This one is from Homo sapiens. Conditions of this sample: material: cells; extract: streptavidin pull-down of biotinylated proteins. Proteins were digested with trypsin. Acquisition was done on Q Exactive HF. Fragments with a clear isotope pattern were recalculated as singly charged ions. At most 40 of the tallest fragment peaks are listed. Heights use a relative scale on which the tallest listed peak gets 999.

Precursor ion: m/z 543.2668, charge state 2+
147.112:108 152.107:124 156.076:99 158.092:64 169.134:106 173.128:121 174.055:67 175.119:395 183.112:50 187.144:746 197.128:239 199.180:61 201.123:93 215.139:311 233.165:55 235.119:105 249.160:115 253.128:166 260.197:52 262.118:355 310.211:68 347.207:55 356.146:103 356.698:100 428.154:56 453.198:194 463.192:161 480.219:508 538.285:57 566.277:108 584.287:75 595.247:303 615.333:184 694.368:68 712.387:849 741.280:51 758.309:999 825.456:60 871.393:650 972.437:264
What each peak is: 175.119 y1 +R | 480.219 y3 +W(+3.99)D | 595.247 y4 +D | 758.309 y5 +Y | 871.393 y6 +I | 972.437 y7 +T | 215.139 b2 +LT | 158.092 y1-NH3 | 463.192 y3-NH3 | 741.280 y5-NH3 | 197.128 b2-H2O | 310.211 b3-H2O | 187.144 a2
Matches: {"LTIYDW(+3.99)DR": 0.90}
Calculated mass: 1084.5189 Da
Error: +0.1 ppm
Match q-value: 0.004
Species: Homo sapiens